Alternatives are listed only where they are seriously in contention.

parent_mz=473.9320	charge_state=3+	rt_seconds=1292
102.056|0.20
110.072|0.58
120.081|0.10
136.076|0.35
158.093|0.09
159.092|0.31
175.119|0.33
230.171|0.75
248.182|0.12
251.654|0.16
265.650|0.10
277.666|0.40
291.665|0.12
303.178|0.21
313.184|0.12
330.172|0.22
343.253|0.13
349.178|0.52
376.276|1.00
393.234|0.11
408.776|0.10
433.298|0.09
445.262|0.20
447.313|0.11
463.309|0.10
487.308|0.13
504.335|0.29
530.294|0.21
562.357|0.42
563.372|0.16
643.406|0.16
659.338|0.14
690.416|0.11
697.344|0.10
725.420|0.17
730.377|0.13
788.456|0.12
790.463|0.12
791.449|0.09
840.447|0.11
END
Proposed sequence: [TMT6plex]-YHEAWQK[TMT6plex]
Reliability: almost certain
Chemical formula: C61[13C]8H100N14[15N]2O16; Precursor mass error: +2.1 ppm; Cleavages seen: 6 of 6; Taxon: Rattus norvegicus; Measured neutral mass: 1418.774 Da; Order not shown by the fragments: none
Peak identities: 376.276 -> y1 | 230.171 -> intact tag | 110.072 -> immonium H | 136.076 -> immonium Y | 159.092 -> immonium W | 504.335 -> y2 | 330.172 -> b3²⁺ | 530.294 -> b2 | 102.056 -> immonium E | 659.338 -> b3 | 487.308 -> y2-NH3 | 730.377 -> b4 | 690.416 -> y3 | 393.234 -> b1 | 265.650 -> b2²⁺

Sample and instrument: Taxonomy: Rattus norvegicus. Conditions of this sample: material: adenohypophysis; multiplexed conditions: negative control and GnRH (gonadorelin) treated. Peptides were generated by digestion with trypsin. Fragmentation by HCD; spectra measured on Q Exactive HF.